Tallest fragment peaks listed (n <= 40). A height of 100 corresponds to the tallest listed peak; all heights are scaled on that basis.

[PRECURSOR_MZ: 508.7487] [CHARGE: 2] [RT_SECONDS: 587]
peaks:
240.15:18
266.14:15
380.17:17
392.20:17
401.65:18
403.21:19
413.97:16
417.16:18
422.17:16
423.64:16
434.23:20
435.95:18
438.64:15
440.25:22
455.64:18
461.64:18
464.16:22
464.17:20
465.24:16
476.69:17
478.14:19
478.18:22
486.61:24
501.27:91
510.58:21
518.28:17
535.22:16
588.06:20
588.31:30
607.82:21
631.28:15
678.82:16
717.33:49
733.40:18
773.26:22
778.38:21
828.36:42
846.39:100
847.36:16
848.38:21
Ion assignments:
| m/z | ion |
|---|---|
| 846.39 | y8 |
| 501.27 | y5 |
| 717.33 | y7 |
| 828.36 | y8-H2O |
| 588.31 | y6 |
Peptide: AVEESPAGEK, 0.90
Elemental formula: C42H69N11O18; Error: +0.6 ppm; Backbone bonds with an ion: 4 of 9; Protein match: Alpha/beta hydrolase family protein (CCNA_00901, A0A0H3C6S1); Location: 209-218; Stretches of unproven order: A1-V2, P6-K10

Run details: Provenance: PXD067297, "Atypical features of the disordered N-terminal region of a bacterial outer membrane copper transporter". Organism: Caulobacter vibrioides NA1000. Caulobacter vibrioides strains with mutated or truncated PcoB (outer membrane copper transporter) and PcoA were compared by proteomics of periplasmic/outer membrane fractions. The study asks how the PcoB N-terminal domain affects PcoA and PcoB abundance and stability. Sample details: strain: NA1000; medium: PYE. Proteins were digested with trypsin. The peptides were measured on timsTOF Pro.